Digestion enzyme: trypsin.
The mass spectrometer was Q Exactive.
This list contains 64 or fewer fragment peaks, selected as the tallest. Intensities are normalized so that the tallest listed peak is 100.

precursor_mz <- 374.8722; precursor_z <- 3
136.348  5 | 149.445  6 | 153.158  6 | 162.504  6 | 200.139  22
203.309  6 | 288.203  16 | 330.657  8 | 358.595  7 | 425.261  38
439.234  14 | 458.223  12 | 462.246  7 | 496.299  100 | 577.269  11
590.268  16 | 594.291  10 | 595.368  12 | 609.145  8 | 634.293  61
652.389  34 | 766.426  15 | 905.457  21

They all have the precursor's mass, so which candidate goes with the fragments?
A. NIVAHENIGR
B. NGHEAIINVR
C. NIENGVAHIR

Choice C (NIENGVAHIR).

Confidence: 99%
Identified fragments:
  200.139 a(2)
  288.203 y(2)
  425.261 y(3)
  439.234 y(8)-H2O(2+)
  496.299 y(4)
  595.368 y(5)
  652.389 y(6)
  766.426 y(7)